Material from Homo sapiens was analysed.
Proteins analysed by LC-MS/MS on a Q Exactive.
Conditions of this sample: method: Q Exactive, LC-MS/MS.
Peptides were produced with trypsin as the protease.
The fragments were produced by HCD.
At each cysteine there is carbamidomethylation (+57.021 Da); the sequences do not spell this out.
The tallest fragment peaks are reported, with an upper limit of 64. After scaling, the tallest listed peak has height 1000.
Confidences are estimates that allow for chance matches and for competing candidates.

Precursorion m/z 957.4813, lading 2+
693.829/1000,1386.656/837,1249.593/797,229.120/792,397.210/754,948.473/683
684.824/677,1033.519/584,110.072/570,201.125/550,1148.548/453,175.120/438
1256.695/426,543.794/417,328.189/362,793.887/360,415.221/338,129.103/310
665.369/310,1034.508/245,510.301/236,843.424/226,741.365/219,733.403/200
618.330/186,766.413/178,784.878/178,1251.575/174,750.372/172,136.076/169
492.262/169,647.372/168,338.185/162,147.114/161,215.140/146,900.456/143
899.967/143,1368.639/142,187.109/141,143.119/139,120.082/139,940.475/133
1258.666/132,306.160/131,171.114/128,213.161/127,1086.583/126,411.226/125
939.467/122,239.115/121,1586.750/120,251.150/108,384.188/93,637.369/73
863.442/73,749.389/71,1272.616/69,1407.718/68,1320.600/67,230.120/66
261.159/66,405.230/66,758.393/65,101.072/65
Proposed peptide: DLVSIHTDGNEQLSVMR (prob. 99%)
PTMs: none
Calculated monoisotopic mass: 1912.9313 Da
Mass error: +8.8 ppm
Matched intensity: 74%
From protein: Echinoderm microtubule-associated protein-like 4 (EML4, Q9HC35)
Taxon: Homo sapiens
Peaks accounted for: 175.12 (y1) | 306.16 (y2) | 405.23 (y3) | 492.26 (y4) | 733.40 (y6) | 1033.52 (y9) | 1148.55 (y10) | 1249.59 (y11) | 1386.66 (y12) | 693.83 (y12^2+) | 750.37 (y13^2+) | 793.89 (y14^2+) | 843.42 (y15^2+) | 899.97 (y16^2+) | 229.12 (b2) | 328.19 (b3) | 415.22 (b4) | 665.37 (b6) | 766.41 (b7) | 1368.64 (y12-H2O) | 684.82 (y12-H2O^2+) | 741.37 (y13-H2O^2+) | 784.88 (y14-H2O^2+) | 397.21 (b4-H2O) | 510.30 (b5-H2O) | 201.13 (a2) | 637.37 (a6) | 948.47 (parent-H2O^2+) | 187.11 (VS internal) | 213.16 (LV internal) | 239.12 (HT internal) | 251.15 (IH internal) | 338.19 (SIH internal) | 101.07 (immonium Q) | 110.07 (immonium H)